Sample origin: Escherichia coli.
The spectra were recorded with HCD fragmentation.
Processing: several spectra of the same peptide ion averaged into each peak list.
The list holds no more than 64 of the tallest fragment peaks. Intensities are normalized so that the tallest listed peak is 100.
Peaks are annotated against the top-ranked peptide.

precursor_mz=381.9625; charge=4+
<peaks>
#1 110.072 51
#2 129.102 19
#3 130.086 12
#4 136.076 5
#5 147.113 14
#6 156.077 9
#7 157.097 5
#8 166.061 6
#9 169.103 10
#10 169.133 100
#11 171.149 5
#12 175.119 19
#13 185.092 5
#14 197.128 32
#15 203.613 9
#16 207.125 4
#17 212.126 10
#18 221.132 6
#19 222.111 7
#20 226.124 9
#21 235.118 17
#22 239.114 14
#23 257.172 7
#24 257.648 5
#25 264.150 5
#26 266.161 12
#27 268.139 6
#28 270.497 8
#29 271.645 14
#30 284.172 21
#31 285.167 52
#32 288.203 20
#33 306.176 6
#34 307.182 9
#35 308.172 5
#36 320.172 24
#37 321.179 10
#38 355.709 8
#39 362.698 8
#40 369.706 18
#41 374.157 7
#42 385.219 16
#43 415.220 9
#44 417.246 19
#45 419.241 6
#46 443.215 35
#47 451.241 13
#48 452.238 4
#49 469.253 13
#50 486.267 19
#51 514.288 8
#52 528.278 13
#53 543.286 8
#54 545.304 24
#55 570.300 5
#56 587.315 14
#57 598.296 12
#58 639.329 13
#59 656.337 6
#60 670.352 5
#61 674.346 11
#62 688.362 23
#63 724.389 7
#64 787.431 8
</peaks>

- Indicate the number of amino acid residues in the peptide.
  14 residues long.

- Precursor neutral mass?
  Mass (neutral) 1523.821 Da, computed as (m/z − 1.00728) × 4.

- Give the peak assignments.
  [(147.113, "y1"), (284.172, "y2"), (385.219, "y3"), (486.267, "y4"), (587.315, "y5"), (688.362, "y6"), (787.431, "y7"), (197.128, "b2"), (320.172, "b6++"), (369.706, "b7++"), (419.241, "b8++"), (129.102, "y1-H2O"), (130.086, "y1-NH3"), (266.161, "y2-H2O"), (670.352, "y6-H2O"), (169.133, "a2"), (207.125, "internal PH-CO"), (235.118, "internal PH"), (239.114, "internal TH"), (308.172, "internal AHV"), (443.215, "internal PHAH"), (110.072, "imm H")]

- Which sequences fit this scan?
  PVPHAHVVTTTTHK
Est. probability: 99%